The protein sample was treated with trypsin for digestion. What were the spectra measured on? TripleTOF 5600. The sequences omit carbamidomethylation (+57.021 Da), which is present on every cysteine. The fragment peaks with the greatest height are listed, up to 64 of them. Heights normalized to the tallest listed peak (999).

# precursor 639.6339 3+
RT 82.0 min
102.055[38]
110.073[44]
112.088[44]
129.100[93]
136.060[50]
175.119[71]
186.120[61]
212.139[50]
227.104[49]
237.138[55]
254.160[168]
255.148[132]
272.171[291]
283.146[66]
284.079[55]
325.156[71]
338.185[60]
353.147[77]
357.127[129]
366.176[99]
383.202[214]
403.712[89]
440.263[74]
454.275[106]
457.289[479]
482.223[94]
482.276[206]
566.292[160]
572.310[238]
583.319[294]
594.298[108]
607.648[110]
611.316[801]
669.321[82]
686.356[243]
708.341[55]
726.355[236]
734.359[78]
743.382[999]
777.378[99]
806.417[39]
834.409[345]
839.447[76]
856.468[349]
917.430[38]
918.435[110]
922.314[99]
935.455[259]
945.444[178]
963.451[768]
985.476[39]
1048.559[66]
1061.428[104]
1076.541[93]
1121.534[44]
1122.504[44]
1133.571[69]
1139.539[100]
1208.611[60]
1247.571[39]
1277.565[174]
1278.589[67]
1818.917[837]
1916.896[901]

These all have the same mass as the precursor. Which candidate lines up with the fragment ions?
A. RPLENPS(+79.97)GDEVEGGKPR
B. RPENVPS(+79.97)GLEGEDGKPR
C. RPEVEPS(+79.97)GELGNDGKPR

Which one? C, RPEVEPS(+79.97)GELGNDGKPR.

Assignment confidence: near certain, 99%
Labelled peaks: {"102.055": "imm(E)", "112.088": "imm(R-NH3)", "175.119": "y1", "227.104": "internal PE", "237.138": "b2-NH3", "254.160": "b2", "255.148": "y2-NH3", "272.171": "y2", "366.176": "b3-NH3", "383.202": "b3", "440.263": "y4-NH3", "454.275": "a4", "457.289": "y4", "482.223": "b9-H3PO4 2+", "482.276": "b4", "572.310": "y5", "583.319": "a5", "594.298": "b5-NH3", "611.316": "b5", "669.321": "y6-NH3", "686.356": "y6", "726.355": "y7-NH3", "743.382": "y7", "777.378": "b7-H3PO4", "834.409": "b8-H3PO4", "839.447": "y8-NH3", "856.468": "y8", "963.451": "b9-H3PO4", "1061.428": "b9", "1076.541": "b10-H3PO4", "1133.571": "b11-H3PO4", "1208.611": "y12-H3PO4", "1916.896": "precursor"}